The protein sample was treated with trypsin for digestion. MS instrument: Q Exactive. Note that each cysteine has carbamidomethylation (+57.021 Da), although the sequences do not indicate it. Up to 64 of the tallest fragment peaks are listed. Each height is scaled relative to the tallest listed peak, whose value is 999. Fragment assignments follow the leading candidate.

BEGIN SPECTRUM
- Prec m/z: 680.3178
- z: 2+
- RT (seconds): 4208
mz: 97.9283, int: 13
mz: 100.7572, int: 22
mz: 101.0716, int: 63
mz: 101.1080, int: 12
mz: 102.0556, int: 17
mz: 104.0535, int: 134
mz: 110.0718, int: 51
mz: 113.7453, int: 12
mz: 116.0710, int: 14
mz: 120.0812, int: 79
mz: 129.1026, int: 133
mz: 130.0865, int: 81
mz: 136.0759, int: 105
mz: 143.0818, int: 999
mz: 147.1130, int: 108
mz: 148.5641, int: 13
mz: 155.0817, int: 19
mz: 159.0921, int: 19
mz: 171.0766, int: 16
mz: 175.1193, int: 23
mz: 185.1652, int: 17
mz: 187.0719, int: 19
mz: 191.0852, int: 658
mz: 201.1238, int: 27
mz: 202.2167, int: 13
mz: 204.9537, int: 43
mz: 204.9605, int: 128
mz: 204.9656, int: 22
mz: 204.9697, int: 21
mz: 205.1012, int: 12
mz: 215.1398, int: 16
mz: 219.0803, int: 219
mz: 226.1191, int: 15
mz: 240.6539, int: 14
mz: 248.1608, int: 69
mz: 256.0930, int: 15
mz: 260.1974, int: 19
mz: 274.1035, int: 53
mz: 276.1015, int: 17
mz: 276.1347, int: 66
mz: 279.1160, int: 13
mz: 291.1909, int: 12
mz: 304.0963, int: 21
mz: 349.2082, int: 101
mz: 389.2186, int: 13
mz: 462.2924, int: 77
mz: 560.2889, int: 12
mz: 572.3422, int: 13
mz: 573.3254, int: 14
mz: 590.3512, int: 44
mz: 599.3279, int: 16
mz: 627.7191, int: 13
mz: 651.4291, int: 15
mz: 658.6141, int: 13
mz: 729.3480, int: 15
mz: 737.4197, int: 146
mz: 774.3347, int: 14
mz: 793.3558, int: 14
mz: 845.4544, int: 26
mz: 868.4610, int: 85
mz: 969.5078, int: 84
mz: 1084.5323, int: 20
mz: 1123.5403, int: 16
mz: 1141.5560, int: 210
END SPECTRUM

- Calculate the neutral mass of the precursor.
  Evaluating 2 × (m/z − 1.00728) gives 1358.621 Da.

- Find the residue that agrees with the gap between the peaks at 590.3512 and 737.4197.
  Peak-to-peak difference 147.0685; matches phenylalanine (F), residue mass 147.0684.

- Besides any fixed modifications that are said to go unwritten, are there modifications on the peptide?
  Modifications to report: none.

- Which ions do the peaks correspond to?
  191.0852 a2, 219.0803 b2, 1141.5560 y10, 737.4197 y6, 104.0535 Imm-M, 129.1026 y1-18, 147.1130 y1, 349.2082 y3, 868.4610 y7, 969.5078 y8, 130.0865 y1-17, 120.0812 Imm-F, 462.2924 y4, 248.1608 y2, 276.1347 int(FQ), 101.0716 Imm-Q, 274.1035 int(GDT), 590.3512 y5, 304.0963 int(MGD), 1084.5323 y9, 276.1015 b3, 1123.5403 y10-18, 215.1398 int(LT), 256.0930 int(GDT-18), 573.3254 y5-17, 572.3422 y5-18, 279.1160 int(MF), 389.2186 int(FQL), 101.1080 Imm-K

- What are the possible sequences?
  SMGDTMFQLTTK - 99%

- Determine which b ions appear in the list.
  b2 and b3.

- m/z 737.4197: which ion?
  The ion y6 accounts for m/z 737.4197: the last 6 residues (FQLTTK), charge 1+.

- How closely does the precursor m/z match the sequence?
  The deviation from the calculated m/z of 680.3178 is 0.0 ppm.